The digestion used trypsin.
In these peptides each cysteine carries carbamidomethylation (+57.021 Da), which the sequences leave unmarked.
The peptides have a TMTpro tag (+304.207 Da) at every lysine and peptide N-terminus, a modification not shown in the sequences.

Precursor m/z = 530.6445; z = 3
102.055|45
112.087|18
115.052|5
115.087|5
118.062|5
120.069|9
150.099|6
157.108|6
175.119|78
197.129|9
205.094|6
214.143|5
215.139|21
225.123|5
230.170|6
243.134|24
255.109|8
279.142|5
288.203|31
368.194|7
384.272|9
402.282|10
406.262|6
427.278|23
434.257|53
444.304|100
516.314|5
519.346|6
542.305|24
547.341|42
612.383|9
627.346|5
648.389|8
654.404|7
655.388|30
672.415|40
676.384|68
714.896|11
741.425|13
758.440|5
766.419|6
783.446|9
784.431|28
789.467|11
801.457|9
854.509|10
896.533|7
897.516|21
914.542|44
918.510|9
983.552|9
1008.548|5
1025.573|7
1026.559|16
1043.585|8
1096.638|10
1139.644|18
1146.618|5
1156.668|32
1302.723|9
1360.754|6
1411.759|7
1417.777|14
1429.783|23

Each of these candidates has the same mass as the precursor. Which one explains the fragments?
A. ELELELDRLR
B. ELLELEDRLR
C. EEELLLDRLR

A fits best. Count of matched b and y ions: 15 for A, 11 for B and 9 for C.

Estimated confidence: 99%
Peaks accounted for:
| m/z | ion |
|---|---|
| 102.06 | imm(E) |
| 112.09 | imm(R-NH3) |
| 157.11 | y1-H2O+ |
| 175.12 | y1+ |
| 214.14 | y3-NH3++ |
| 215.14 | int LE-CO |
| 225.12 | int LE-H2O |
| 243.13 | int LE |
| 288.20 | y2+ |
| 406.26 | a1+ |
| 427.28 | y3-NH3+ |
| 434.26 | b1+ |
| 444.30 | y3+ |
| 519.35 | a2+ |
| 542.31 | y4-NH3+ |
| 547.34 | b2+ |
| 648.39 | a3+ |
| 654.40 | y5-H2O+ |
| 655.39 | y5-NH3+ |
| 672.42 | y5+ |
| 676.38 | b3+ |
| 783.45 | y6-H2O+ |
| 784.43 | y6-NH3+ |
| 789.47 | b4+ |
| 801.46 | y6+ |
| 896.53 | y7-H2O+ |
| 897.52 | y7-NH3+ |
| 914.54 | y7+ |
| 918.51 | b5+ |
| 1025.57 | y8-H2O+ |
| 1026.56 | y8-NH3+ |
| 1043.59 | y8+ |
| 1139.64 | y9-NH3+ |
| 1146.62 | b7+ |
| 1156.67 | y9+ |
| 1302.72 | b8+ |